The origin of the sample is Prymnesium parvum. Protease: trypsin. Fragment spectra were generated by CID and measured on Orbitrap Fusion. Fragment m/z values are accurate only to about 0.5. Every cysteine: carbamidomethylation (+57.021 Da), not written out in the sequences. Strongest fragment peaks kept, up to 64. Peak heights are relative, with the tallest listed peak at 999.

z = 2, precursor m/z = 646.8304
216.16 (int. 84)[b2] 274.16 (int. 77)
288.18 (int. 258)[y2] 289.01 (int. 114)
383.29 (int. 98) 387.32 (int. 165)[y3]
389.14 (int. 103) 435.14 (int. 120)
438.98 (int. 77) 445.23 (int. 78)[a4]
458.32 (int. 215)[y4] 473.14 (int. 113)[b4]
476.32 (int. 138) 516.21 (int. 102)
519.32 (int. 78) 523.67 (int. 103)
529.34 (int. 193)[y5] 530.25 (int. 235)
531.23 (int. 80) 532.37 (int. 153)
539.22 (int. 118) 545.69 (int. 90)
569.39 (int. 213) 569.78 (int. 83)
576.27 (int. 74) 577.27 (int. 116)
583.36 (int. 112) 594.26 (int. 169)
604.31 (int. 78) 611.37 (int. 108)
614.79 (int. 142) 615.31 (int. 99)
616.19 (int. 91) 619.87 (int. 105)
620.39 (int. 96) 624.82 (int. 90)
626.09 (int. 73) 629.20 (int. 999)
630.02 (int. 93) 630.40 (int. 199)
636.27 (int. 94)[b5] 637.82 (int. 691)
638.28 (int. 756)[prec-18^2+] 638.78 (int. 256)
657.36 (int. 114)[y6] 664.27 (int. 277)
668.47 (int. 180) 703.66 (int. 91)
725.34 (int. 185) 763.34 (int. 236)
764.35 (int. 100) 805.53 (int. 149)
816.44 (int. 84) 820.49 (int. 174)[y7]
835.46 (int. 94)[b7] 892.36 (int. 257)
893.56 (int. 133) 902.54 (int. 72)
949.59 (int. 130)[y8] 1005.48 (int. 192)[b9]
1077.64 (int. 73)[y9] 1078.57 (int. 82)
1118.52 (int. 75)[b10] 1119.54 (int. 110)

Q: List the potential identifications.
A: TNQEYQAAVLR
Match probability: 0.99

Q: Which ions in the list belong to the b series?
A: b2, b4, b5, b7, b9 and b10.

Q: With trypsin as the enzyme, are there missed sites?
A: Missed cleavages: none.